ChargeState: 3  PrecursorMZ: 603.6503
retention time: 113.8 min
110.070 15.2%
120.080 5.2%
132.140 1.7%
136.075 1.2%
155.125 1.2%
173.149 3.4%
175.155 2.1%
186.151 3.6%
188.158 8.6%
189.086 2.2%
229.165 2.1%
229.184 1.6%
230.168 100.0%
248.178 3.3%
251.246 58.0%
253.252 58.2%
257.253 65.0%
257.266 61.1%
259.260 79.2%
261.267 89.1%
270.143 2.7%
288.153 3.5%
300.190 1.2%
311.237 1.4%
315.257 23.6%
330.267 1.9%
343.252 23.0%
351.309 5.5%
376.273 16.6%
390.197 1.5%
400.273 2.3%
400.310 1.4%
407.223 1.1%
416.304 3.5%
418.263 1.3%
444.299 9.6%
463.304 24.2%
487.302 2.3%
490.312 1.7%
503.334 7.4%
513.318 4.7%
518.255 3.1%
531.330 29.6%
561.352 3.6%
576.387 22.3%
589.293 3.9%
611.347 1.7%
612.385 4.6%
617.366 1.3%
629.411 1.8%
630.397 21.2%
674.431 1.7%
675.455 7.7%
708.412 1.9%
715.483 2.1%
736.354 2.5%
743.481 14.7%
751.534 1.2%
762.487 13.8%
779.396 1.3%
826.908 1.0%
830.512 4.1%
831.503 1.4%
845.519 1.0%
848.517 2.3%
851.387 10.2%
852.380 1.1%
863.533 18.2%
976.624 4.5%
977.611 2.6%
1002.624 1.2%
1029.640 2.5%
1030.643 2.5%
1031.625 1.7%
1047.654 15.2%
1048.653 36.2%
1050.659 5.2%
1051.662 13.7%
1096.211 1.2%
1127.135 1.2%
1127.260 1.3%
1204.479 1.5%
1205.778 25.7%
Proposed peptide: (tmt)-C(cam)QAFDHFLANK(tmt)
Posterior probability: 90%
Modified residues: a TMT 6/10/11-plex tag on the N-terminus, carbamidomethylation on C1 and a TMT 6/10/11-plex tag on K11
Precursor mass error: -8.5 ppm
Explained intensity: 17%
Bond coverage: 9 of 10
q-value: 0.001
Observed mass: 1807.929 Da
Order taken from the database: H6-F7
What each peak is: immonium H at 110.070, immonium F at 120.080, tag ion at 230.168, y1 at 376.273, b1 at 390.197, y2 at 490.312, b2 at 518.255, y3 at 561.352, b3 at 589.293, y4 at 674.431, b4 at 736.354, b5 at 851.387

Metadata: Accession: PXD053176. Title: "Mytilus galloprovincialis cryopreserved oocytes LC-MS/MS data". The sample was taken from Mytilus galloprovincialis. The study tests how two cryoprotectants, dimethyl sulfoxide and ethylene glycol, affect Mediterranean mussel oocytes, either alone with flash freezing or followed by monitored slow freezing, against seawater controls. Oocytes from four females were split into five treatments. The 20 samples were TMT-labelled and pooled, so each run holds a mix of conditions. Experimental condition: material: oocytes; multiplexed conditions: seawater control, DMSO 1.5 M, ethylene glycol 1.5 M, each cryoprotectant with flash freezing or monitored slow freezing; fraction: 7. Proteins were digested with trypsin. The data come from LTQ Orbitrap Elite.